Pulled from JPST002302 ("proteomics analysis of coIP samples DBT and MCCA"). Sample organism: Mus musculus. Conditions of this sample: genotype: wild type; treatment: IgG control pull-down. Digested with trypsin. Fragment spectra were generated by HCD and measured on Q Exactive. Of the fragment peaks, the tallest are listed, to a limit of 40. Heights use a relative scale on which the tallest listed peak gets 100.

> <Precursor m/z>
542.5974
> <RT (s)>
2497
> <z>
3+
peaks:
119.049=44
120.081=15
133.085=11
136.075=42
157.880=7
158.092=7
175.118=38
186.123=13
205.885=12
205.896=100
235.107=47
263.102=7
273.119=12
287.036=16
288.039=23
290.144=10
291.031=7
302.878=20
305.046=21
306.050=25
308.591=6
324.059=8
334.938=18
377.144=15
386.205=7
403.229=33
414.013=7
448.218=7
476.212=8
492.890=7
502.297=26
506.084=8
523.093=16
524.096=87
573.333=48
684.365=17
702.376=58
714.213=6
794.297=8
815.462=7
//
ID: DFNVGDYIEAVLDR
Reliability: 99%
PTMs: none; Precursor error: -1.8 ppm; Bonds covered: 10 of 13; From protein: Glycogen phosphorylase, brain form (Pygb, Q8CI94); Protein positions: 257-270; Taxon: Mus musculus; Neutral mass: 1624.770 Da; Stretches of unproven order: D1-F2, G5-Y7
What each peak is: 175.118 y1, 290.144 y2, 403.229 y3, 502.297 y4, 573.333 y5, 702.376 y6, 815.462 y7, 263.102 b2, 377.144 b3, 476.212 b4, 158.092 y1-NH3, 273.119 y2-NH3, 386.205 y3-NH3, 684.365 y6-H2O, 794.297 b7-NH3, 235.107 a2, 448.218 a4, 120.081 imm(F), 136.075 imm(Y)